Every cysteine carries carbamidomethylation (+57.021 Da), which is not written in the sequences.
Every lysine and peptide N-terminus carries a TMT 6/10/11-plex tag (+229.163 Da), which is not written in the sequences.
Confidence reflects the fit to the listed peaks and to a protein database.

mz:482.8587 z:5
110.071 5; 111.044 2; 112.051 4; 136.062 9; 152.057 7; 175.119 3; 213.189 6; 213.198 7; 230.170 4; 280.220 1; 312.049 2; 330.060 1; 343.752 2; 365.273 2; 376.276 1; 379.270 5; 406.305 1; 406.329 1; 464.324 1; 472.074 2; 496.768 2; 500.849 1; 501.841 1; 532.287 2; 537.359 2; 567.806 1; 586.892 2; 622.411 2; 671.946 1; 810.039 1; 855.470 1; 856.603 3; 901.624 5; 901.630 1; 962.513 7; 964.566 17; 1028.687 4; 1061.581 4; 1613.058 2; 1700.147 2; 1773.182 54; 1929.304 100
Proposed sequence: FGQGVHHAASQVGKEEDR (90%)
Intensity explained: 10%
Bond coverage: 7 of 17
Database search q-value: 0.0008
Protein's organism: Homo sapiens
Residues the ladder does not order: F1-H6, S10-Q11, G13-D17
Explained peaks:
  110.071 immonium H
  175.119 y1
  230.170 whole tag
  496.768 b7(2+)
  532.287 b8(2+)
  567.806 b9(2+)
  855.470 b6
  962.513 y6
  1061.581 y7

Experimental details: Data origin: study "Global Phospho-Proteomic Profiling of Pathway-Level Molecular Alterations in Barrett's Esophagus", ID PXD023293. Derived from Homo sapiens. Experimental condition: material: esophageal biopsy; multiplexed: Barrett's esophagus, paired adjacent normal and non-Barrett's control biopsies. Proteolytic enzyme: trypsin. Instrument | Q Exactive HF-X. Fragments with a clear isotope pattern were recalculated as singly charged ions.